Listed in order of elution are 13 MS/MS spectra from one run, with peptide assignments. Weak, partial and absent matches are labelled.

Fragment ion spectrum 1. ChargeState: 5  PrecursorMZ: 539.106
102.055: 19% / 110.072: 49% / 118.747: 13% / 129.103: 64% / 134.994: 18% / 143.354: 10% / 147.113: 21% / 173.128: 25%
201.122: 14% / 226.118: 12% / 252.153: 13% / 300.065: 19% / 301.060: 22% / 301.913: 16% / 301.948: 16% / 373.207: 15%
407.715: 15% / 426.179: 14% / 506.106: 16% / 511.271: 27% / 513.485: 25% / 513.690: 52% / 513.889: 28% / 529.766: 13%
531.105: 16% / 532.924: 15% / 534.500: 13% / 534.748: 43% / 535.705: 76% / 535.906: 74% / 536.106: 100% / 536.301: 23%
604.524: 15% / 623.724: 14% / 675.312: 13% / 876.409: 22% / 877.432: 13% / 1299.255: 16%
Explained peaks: none made
Best match: unidentified

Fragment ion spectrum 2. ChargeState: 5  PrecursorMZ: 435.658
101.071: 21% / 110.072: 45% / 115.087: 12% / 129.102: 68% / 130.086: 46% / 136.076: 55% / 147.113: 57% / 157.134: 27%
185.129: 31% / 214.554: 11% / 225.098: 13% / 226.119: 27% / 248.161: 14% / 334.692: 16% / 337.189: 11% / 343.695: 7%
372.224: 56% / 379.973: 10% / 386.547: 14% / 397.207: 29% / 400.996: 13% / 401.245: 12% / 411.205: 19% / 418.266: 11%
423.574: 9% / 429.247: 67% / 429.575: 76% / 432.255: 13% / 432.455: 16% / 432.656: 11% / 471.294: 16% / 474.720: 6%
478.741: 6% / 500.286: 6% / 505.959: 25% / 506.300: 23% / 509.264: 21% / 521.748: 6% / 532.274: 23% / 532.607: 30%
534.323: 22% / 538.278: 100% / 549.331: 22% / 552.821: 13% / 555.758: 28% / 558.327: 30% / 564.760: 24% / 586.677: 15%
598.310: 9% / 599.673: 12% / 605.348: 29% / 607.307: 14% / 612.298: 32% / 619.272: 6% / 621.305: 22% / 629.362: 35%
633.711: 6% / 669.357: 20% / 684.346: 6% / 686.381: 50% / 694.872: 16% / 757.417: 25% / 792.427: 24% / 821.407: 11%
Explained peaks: none made
Best match: unassigned

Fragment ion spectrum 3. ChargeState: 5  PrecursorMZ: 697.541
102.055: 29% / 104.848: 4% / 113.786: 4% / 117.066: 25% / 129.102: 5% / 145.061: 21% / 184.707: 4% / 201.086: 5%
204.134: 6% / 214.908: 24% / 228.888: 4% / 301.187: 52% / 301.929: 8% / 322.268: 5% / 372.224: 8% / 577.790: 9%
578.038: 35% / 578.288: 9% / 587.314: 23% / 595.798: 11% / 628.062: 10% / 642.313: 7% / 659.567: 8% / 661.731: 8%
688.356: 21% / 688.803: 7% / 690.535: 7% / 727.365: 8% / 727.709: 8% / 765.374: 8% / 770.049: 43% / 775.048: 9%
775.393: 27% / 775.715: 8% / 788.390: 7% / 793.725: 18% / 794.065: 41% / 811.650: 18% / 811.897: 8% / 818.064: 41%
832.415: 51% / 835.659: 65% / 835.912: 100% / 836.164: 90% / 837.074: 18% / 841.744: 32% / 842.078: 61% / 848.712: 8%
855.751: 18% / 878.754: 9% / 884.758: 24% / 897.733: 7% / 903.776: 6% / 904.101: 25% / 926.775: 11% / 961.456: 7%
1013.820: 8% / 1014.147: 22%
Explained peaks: 102.055 = immonium E; 117.066 = a2; 129.102 = y1-H2O; 145.061 = b2; 204.134 = y2; 301.187 = y3; 372.224 = y4; 587.314 = y6; 688.356 = y7; 775.048 = b24 3+; 775.393 = y8; 818.064 = b25 3+; 832.415 = y9; 841.744 = b26 3+; 842.078 = b26 3+ 13C; 884.758 = b27 3+; 961.456 = y10
Best match: GSPGQREAGPEGAHGRPRQTAPGAEAEGSTSQAPGK, 0.90
Share of listed intensity explained: 38%
Cleavages seen: 11 of 35
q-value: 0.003
From protein: Alpha-taxilin (Txlna, Q6PAM1)
Species: Mus musculus
Residues the ladder does not order: G1-S2, P3-A24, S31-Q32, G35-K36

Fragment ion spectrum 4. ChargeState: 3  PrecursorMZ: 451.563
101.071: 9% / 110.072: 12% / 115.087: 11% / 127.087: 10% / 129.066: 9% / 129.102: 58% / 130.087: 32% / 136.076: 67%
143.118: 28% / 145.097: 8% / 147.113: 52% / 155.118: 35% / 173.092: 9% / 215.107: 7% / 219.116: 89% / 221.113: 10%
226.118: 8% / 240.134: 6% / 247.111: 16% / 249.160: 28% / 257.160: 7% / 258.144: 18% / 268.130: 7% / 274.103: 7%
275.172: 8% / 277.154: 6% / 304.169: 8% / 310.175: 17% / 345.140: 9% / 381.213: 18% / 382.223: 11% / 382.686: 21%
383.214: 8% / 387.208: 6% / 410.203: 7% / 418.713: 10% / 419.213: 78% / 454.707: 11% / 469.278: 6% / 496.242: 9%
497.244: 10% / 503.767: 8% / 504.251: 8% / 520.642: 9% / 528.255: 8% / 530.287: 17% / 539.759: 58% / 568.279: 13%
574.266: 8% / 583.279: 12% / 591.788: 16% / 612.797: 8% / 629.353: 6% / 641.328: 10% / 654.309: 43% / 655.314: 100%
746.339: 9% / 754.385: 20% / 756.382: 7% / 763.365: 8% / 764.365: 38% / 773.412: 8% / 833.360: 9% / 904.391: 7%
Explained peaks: 101.071 = immonium Q; 129.102 = y1-H2O; 130.087 = y1-NH3; 136.076 = immonium Y; 143.118 = a2; 147.113 = y1; 257.160 = y2-H2O; 258.144 = y2-NH3; 275.172 = y2; 539.759 = b9 2+; 583.279 = y9-NH3 2+; 591.788 = y9 2+; 641.328 = y10 2+
Best match: AVYDRMRADQK, 0.80; else other, 0.20

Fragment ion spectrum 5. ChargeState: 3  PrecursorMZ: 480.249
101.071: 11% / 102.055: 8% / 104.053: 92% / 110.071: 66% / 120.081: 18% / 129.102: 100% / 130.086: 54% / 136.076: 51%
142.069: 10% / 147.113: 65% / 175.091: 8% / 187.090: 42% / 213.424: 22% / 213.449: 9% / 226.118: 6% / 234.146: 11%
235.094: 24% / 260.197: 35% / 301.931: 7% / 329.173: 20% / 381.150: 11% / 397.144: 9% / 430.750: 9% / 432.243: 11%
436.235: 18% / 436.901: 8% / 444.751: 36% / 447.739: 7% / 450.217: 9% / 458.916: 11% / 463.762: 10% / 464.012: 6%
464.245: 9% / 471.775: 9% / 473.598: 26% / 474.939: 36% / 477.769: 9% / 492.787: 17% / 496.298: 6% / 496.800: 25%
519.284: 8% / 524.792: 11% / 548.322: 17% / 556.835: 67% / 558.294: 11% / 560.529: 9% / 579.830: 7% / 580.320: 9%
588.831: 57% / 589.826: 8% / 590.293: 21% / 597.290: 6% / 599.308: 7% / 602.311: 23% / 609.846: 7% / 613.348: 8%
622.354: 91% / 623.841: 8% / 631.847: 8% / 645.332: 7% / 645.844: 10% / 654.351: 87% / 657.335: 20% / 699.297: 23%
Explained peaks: none made
Best match: no peptide assigned

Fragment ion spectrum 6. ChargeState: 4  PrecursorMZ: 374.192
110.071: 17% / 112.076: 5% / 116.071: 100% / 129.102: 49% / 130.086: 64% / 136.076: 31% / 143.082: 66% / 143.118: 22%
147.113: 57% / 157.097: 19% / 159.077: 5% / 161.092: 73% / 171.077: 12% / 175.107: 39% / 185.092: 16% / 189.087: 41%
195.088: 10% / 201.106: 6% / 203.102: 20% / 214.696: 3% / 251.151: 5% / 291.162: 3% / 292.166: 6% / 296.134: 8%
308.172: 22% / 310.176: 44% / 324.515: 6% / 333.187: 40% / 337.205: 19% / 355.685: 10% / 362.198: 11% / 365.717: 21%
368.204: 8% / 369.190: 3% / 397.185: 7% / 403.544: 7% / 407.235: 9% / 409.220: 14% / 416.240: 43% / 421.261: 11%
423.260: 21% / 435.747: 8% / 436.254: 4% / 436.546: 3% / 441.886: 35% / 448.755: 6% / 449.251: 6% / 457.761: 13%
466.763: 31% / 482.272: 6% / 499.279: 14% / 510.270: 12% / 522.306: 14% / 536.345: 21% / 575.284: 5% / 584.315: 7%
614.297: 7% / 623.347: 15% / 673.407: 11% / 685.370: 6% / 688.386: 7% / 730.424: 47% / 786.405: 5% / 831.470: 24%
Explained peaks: none made
Best match: unknown
Seems to contain ions of: STTTGHLIYK (3+, m/z 374.20): 147.113 = y1; 189.087 = b2; 310.176 = y2; 423.260 = y3; 536.345 = y4; 673.407 = y5; 730.424 = y6; 831.470 = y7

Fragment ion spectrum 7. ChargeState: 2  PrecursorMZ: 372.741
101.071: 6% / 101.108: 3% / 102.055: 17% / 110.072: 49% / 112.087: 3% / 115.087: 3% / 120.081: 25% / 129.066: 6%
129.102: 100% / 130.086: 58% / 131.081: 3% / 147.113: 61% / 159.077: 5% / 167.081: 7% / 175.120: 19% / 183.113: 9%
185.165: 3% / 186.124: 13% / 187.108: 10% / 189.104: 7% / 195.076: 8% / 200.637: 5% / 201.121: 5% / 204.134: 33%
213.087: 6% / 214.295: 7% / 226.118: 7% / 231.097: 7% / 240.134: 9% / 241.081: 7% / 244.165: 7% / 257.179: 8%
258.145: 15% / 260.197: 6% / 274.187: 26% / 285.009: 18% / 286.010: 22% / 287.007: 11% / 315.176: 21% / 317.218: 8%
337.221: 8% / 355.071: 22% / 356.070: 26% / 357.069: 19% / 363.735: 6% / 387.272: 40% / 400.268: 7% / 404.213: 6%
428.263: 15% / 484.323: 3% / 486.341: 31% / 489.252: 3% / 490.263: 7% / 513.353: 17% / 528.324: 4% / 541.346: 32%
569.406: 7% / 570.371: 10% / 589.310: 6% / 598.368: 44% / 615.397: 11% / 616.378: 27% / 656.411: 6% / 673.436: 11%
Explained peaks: 101.108 = immonium K; 112.087 = immonium R-NH3; 129.102 = y1-H2O; 130.086 = y1-NH3; 147.113 = y1; 186.124 = y2-H2O; 187.108 = y2-NH3; 204.134 = y2; 315.176 = b3; 317.218 = y3; 337.221 = y6 2+; 363.735 = p-H2O 2+; 400.268 = a4; 428.263 = b4; 513.353 = a5; 541.346 = b5; 570.371 = a6; 598.368 = b6; 656.411 = y6-NH3; 673.436 = y6
Best match: ARSLLGK, 0.65; else other, 0.35

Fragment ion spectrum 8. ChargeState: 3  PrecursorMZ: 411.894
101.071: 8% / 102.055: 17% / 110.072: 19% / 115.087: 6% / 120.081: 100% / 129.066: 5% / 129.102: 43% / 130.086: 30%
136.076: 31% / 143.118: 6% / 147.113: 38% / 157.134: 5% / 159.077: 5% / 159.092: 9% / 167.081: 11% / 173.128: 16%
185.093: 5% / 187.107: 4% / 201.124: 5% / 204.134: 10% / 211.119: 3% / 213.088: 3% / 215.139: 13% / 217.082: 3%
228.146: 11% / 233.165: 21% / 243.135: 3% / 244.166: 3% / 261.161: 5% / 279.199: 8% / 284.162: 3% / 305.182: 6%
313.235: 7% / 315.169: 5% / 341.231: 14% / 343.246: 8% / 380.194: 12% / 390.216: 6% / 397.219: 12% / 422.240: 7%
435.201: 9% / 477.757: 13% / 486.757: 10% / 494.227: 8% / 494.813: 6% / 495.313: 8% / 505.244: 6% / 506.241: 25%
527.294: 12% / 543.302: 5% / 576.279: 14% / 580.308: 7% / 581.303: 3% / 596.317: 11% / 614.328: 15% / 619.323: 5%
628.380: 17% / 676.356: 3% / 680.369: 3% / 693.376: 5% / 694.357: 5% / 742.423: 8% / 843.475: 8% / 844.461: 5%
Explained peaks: none made
Best match: none found

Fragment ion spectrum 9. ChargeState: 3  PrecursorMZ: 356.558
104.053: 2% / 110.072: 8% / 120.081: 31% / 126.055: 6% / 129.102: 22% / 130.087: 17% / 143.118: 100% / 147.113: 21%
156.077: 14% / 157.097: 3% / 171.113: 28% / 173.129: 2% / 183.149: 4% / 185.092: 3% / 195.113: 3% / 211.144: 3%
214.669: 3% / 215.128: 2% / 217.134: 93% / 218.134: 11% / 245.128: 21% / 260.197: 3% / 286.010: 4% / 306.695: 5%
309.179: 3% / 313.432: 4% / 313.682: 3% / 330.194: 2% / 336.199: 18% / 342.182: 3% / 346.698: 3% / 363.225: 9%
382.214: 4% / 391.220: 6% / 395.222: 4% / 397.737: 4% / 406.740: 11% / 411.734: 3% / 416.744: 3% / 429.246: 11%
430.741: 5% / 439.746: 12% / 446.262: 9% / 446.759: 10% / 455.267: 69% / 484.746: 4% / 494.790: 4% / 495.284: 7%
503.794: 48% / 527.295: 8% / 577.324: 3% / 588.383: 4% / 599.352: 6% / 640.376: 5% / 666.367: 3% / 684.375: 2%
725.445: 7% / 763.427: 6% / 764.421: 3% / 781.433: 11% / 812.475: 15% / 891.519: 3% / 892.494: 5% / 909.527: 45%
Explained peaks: 129.102 = y1-H2O; 130.087 = y1-NH3; 147.113 = y1; 260.197 = y2; 527.295 = b5; 640.376 = b6
Best match: ALRGEIAPLK, 0.65; else other, 0.35
Further peaks fit a co-eluting peptide: AVPFPPSHRLTAK (4+, m/z 355.96): 171.113 = b2; 588.383 = y5; 725.445 = y6; 812.475 = y7; 909.527 = y8

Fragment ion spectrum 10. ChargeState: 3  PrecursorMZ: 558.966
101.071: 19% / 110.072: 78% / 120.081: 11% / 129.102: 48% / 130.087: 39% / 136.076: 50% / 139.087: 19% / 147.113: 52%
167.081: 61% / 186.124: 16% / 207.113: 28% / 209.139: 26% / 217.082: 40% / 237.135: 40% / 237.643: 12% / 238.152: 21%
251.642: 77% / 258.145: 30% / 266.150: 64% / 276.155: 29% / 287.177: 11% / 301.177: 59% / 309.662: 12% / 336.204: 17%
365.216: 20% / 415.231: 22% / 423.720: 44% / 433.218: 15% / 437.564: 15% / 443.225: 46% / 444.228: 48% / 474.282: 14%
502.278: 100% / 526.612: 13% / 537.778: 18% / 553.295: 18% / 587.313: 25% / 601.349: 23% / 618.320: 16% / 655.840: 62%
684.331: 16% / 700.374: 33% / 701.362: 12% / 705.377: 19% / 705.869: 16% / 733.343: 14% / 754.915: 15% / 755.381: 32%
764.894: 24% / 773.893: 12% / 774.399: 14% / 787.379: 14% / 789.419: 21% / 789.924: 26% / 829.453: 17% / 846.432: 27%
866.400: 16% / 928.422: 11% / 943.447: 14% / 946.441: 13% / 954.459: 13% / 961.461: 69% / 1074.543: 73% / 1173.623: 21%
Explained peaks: none made
Best match: no confident match

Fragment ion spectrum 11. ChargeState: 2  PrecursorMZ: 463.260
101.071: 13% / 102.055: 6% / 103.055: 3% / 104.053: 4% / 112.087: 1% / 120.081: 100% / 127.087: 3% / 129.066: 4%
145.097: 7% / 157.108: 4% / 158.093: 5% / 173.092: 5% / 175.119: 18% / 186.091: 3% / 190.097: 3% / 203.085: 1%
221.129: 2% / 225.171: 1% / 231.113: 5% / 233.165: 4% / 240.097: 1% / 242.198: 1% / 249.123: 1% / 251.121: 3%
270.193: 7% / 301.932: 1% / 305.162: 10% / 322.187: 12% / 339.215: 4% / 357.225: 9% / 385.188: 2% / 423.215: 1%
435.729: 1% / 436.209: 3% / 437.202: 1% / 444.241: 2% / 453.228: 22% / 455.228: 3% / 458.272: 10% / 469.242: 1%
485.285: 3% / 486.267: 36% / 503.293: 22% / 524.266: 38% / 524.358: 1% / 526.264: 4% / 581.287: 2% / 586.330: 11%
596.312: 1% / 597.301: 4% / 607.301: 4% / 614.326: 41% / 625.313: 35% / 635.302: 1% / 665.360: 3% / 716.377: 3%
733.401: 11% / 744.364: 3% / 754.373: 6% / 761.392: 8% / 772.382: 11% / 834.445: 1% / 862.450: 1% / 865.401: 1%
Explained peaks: none made
Best match: no confident match
Seems to contain ions of: RISEQFTAMFR (3+, m/z 462.57): 175.119 = y1; 270.193 = b2; 322.187 = y2; 357.225 = b3; 453.228 = y3; 486.267 = b4; 524.266 = y4; 614.326 = b5; 625.313 = y5; 761.392 = b6; 772.382 = y6

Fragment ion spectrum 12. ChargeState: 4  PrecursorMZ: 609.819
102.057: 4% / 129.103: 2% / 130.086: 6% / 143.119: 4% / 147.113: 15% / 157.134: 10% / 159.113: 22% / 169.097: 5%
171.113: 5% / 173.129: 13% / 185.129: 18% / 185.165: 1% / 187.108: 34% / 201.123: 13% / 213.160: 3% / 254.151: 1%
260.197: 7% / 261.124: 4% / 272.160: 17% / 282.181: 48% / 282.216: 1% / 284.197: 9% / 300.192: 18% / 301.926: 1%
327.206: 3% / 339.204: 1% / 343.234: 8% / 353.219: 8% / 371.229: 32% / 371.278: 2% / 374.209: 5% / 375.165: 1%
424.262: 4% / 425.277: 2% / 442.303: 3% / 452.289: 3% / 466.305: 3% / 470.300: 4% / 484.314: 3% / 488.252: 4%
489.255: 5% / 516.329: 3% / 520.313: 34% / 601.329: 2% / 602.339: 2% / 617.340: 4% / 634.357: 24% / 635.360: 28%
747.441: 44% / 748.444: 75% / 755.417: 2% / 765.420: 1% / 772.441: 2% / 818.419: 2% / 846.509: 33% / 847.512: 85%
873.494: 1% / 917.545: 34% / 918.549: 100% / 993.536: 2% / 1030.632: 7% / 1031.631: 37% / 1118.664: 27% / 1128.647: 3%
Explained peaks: none made
Best match: no reliable match
Seems to contain ions of: VSLAVLNPYIK (2+, m/z 608.87): 147.113 = y1; 187.108 = b2; 260.197 = y2; 300.192 = b3; 371.229 = b4; 470.300 = b5; 520.313 = y4; 634.357 = y5; 747.441 = y6; 846.509 = y7; 917.545 = y8; 1030.632 = y9

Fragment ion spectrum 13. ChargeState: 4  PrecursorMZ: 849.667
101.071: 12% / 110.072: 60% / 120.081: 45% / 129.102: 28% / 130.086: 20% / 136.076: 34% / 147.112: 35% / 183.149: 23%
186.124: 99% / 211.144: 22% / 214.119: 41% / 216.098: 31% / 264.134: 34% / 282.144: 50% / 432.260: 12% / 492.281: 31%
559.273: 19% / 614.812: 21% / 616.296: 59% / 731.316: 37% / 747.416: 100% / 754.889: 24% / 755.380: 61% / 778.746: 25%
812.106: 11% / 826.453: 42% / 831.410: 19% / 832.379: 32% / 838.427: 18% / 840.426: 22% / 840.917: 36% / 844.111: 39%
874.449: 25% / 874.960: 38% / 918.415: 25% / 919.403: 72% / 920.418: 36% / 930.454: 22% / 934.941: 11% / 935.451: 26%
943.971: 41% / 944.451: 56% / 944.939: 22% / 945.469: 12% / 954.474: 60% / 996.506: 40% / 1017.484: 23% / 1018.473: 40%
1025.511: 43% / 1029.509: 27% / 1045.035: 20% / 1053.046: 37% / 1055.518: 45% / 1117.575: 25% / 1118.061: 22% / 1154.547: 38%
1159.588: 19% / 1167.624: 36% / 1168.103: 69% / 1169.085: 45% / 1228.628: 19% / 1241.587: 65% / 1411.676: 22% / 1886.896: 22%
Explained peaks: none made
Best match: unknown

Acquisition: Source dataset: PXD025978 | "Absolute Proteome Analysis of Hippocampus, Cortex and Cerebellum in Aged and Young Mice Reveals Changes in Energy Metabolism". Taxonomy: Mus musculus. Protease used: trypsin. Fragmentation: HCD; instrument: Q Exactive HF.